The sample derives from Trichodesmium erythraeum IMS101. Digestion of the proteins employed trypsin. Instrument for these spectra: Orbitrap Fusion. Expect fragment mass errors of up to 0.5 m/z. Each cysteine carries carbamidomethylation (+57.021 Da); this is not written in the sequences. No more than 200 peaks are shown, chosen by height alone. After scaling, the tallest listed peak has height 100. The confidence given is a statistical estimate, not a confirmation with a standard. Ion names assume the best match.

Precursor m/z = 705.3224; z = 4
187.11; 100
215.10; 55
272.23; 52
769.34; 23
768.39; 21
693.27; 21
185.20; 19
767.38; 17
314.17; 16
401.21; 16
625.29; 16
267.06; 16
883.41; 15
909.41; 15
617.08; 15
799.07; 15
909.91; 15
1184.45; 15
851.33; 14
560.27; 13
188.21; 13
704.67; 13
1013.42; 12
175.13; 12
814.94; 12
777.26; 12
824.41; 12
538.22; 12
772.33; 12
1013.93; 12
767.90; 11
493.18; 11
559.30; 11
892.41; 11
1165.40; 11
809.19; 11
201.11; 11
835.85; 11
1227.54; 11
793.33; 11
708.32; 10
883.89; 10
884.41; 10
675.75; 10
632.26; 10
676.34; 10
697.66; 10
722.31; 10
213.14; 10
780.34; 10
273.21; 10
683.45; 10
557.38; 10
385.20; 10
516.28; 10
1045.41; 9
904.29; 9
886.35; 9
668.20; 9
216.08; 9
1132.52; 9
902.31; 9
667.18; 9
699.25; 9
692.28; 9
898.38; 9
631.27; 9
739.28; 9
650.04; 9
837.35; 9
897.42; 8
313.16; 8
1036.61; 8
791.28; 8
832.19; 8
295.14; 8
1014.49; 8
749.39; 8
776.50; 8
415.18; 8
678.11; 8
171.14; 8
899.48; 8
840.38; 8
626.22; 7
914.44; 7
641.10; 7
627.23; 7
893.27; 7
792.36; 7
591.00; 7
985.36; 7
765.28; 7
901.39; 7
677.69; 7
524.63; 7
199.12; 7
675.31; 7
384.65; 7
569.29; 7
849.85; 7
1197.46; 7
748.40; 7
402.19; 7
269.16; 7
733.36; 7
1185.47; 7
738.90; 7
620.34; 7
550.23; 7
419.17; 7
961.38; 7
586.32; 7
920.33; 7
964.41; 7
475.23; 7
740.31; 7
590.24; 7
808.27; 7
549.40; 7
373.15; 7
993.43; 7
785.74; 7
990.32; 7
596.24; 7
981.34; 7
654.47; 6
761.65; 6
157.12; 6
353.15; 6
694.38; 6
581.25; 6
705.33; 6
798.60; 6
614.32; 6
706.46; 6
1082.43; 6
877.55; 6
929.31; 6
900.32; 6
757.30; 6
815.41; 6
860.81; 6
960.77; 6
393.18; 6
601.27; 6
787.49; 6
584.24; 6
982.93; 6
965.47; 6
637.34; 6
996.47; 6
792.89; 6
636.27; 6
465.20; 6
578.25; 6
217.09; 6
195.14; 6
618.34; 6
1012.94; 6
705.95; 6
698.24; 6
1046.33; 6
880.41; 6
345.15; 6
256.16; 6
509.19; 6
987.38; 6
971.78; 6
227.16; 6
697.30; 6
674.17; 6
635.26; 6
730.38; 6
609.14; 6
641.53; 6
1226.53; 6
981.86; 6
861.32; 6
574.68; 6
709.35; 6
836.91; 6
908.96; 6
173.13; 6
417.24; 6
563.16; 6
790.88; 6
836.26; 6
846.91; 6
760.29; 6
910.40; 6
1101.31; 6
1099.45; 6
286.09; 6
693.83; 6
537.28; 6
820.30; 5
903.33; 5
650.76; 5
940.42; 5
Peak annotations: 187.11 a2; 215.10 b2; 272.23 y2; 314.17 b3; 401.21 y3; 625.29 y5; 883.41 y7-H2O or y15-H2O^2; 175.13 y1; 538.22 y4; 772.33 y6; 892.41 y15^2; 201.11 y3^2; 1045.41 y18^2; 699.25 y11^2; 898.38 b9; 313.16 y5^2; 626.22 y5 M+1; 901.39 y7; 730.38 b7
Rank 1: TLVLSTDPAHSLADSFDM(ox)EM(ox)SHEPR (99%)
Mods: oxidation on M18 and oxidation on M20
Elemental formula: C118H184N32O44S2
Calculated mass: 2817.2586 Da
Precursor mass error: +0.7 ppm
Intensity explained: 21%
Cleavages seen: 13 of 24
Taxon: Trichodesmium erythraeum
Observed mass: 2817.260 Da